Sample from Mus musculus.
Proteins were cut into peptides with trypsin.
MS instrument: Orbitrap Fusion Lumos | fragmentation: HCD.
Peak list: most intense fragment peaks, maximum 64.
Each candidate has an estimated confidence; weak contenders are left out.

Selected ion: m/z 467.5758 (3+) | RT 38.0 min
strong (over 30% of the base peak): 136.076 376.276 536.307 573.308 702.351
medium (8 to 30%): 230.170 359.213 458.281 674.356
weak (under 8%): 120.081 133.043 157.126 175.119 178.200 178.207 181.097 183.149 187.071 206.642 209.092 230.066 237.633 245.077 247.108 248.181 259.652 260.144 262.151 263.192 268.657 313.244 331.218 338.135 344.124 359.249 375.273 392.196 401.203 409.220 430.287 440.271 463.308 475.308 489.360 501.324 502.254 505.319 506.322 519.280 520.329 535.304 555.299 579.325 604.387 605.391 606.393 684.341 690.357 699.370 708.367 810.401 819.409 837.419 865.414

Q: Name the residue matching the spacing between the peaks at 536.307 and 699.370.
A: Gap 163.063: tyrosine (Y), residue mass 163.063.

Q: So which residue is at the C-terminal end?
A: K, that is, lysine.

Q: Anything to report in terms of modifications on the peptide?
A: Yes. To be listed: a TMT 6/10/11-plex tag on the N-terminus, carbamidomethylation on C6 and a TMT 6/10/11-plex tag on K7.

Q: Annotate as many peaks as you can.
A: 573.308: b3, 136.076: Y immonium, 536.307: y2, 702.351: b4, 376.276: y1, 674.356: a4, 359.213: b1, 230.170: whole tag, 458.281: b2, 133.043: C(cam) immonium, 331.218: a1, 699.370: y3, 430.287: a2, 837.419: a5, 519.280: y2-NH3, 268.657: y2(2+), 684.341: b4-H2O, 865.414: b5, 440.271: b2-H2O, 260.144: y2-NH3(2+), 359.249: y1-NH3, 555.299: b3-H2O, 245.077: internal DE, 810.401: y4-H2O

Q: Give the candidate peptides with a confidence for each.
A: [TMT6plex]-EVDEYC[Carbamidomethyl]K[TMT6plex] [high]

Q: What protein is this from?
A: Sorbitol dehydrogenase (Sord, Q64442), residues 101 to 107.

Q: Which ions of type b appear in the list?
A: b1, b2, b3, b4 and b5.

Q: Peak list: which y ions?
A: y1, y2 and y3.